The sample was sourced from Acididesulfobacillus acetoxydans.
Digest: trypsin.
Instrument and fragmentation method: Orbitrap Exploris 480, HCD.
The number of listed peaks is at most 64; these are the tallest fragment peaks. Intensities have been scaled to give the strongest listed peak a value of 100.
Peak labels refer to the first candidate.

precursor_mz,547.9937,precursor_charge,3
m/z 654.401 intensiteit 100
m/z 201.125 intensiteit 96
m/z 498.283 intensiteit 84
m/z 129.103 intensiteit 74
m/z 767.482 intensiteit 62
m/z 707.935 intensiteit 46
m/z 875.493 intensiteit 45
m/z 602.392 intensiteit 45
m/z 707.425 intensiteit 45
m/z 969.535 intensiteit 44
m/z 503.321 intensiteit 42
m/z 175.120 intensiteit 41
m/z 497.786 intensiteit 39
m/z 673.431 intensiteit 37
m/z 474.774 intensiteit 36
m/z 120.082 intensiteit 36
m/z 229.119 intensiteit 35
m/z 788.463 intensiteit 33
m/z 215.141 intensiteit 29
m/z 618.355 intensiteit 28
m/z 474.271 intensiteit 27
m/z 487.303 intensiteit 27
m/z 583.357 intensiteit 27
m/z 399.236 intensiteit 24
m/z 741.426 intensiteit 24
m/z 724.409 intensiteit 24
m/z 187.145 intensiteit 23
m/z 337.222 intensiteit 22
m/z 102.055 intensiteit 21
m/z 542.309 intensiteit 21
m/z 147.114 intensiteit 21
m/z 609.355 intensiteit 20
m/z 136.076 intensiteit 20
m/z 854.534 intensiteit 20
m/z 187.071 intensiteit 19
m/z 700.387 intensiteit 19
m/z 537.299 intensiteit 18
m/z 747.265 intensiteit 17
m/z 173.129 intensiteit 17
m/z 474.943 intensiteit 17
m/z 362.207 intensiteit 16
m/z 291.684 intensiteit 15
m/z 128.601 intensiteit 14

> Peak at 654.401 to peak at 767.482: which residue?
A gap of 113.081 fits leucine or isoleucine (L/I), residue mass 113.084.

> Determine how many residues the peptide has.
Residues: 15.

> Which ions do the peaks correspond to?
  129.10 y1-H2O
  147.11 y1
  187.07 internal DA
  201.13 a2
  229.12 b2
  337.22 y6 2+
  503.32 y4
  542.31 precursor-NH3 3+
  583.36 b5
  602.39 y5
  654.40 b6
  673.43 y6
  707.43 y13 2+
  767.48 b7
  788.46 y7
  875.49 y8
  969.54 b9

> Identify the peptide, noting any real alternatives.
1. DIVRVALSDAVDKLK (prob. 99%)

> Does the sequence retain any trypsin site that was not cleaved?
2 left uncut: after R4 and K13.

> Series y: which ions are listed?
y1, y4, y5, y6, y7, y8 and y13.

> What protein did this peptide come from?
ATP-dependent 6-phosphofructokinase (pfkA, A0A8S0WH36), residues 324 to 338.

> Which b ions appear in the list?
b2, b5, b6, b7 and b9.